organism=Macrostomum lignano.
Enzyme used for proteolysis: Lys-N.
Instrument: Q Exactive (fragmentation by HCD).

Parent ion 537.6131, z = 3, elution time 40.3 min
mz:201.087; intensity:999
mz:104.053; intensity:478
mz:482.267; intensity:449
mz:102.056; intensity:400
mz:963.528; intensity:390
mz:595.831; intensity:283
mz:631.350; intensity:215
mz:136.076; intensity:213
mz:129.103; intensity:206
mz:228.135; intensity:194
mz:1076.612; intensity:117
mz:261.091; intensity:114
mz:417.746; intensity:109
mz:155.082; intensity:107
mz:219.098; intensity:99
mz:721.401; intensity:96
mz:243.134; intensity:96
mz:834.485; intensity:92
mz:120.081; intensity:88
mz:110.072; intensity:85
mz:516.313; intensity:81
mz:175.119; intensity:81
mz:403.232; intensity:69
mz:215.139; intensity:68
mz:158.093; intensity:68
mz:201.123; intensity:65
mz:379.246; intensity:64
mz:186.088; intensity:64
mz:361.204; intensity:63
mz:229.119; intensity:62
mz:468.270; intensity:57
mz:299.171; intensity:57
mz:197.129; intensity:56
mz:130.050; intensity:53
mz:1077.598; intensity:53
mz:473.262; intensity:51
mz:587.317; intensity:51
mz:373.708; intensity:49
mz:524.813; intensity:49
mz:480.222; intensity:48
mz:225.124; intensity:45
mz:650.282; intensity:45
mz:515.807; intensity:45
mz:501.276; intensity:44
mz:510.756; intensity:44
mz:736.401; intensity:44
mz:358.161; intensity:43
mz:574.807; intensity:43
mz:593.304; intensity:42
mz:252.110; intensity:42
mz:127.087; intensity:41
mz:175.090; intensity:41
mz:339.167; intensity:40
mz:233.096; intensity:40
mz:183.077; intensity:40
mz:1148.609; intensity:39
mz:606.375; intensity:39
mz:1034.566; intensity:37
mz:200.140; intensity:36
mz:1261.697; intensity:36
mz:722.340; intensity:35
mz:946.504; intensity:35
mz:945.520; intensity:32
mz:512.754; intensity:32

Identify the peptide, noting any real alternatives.
KIHNLDLEINAMEA 99%

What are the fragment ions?
mz,ion
219.10,y(2)
379.25,b(3)
606.38,b(5)
721.40,b(6)
361.20,b(6) 2+
834.49,b(7)
417.75,b(7) 2+
963.53,b(8)
482.27,b(8) 2+
1076.61,b(9)
595.83,b(10) 2+
1261.70,b(11)
631.35,b(11) 2+
201.09,y(2)-H2O
945.52,b(8)-H2O
946.50,b(8)-NH3
473.26,b(8)-H2O 2+
587.32,b(10)-NH3 2+
158.09,int. NA-CO
186.09,int. NA
200.14,int. NL-CO
201.12,int. LD-CO
215.14,int. LE-CO
225.12,int. LE-H2O
228.14,int. NL
229.12,int. LD
233.10,int. ME-CO
243.13,int. LE
252.11,int. HN
261.09,int. ME
299.17,int. INA
358.16,int. DLE
480.22,int. HNLD
102.06,Imm-E
104.05,Imm-M
110.07,Imm-H